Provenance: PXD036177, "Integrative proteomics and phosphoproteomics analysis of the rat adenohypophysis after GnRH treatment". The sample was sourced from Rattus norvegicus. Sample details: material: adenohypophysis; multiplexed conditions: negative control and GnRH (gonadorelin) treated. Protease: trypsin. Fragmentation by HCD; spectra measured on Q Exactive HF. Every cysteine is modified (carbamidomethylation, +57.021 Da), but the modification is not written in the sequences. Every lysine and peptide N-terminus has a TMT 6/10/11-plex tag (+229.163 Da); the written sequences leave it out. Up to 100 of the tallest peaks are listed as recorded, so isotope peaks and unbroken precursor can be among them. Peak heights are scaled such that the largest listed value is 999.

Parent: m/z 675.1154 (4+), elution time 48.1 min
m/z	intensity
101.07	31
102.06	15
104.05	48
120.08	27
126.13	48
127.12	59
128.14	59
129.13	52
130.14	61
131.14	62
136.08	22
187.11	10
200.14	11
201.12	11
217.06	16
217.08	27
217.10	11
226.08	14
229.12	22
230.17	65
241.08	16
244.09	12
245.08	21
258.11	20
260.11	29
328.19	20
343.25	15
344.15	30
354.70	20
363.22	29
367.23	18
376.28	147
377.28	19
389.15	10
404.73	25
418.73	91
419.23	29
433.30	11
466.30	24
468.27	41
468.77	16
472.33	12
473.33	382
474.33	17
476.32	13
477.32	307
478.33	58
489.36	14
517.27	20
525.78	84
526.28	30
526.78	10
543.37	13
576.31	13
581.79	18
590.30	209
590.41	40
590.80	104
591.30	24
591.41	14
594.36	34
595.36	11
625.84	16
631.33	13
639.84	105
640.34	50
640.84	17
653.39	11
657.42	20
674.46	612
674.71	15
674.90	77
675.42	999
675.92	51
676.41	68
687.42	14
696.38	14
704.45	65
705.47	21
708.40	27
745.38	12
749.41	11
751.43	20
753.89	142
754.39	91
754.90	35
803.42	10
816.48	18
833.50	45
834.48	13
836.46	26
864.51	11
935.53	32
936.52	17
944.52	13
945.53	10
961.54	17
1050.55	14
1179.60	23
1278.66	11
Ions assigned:
imm. Q 101.07
imm. E 102.06
imm. M 104.05
tag reporter 126.13
tag reporter 127.12
tag reporter 128.14
tag reporter 129.13
tag reporter 130.14
tag reporter 131.14
int(EV-28) 201.12
int(DE-28) 217.08
int(EN-18) 226.08
int(EV) 229.12
tag ion 230.17
int(EN) 244.09
int(DE) 245.08
int(QE) 258.11
int(MQ) 260.11
int(VID) 328.19
int(VDE) 344.15
b4^2+ 354.70
b1 367.23
y1 376.28
y1 13C 377.28
int(MQE) 389.15
b5^2+ 418.73
b5^2+ 13C 419.23
b2 466.30
b6^2+ 468.27
b6^2+ 13C 468.77
y2 477.32
y2 13C 478.33
b7-17^2+ 517.27
b7^2+ 525.78
b7^2+ 13C 526.28
b7^2+ 13C2 526.78
b8-17^2+ 581.79
b8^2+ 590.30
y3 590.41
b8^2+ 13C 590.80
b8^2+ 13C2 591.30
y3 13C 591.41
b3 594.36
b3 13C 595.36
b9-17^2+ 631.33
b9^2+ 639.84
b9^2+ 13C 640.34
b9^2+ 13C2 640.84
y4-17 687.42
b10^2+ 696.38
y4 704.45
b4 708.40
b11-17^2+ 745.38
b11^2+ 753.89
b11^2+ 13C 754.39
b11^2+ 13C2 754.90
b12^2+ 803.42
y5-17 816.48
y5 833.50
b5 836.46
b6 935.53
y6-17 944.52
y6-17 13C 945.53
y6 961.54
b7 1050.55
b8 1179.60
b9 1278.66
Interpretation: HVQNQVDEVIDVMQENITK - 99%
Modifications: only the fixed ones
Molecular formula: C110[13C]8H195N29[15N]2O38S
Calculated mass: 2696.4209 Da
Bond coverage: 18 of 18
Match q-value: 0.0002
Neutral mass: 2696.432 Da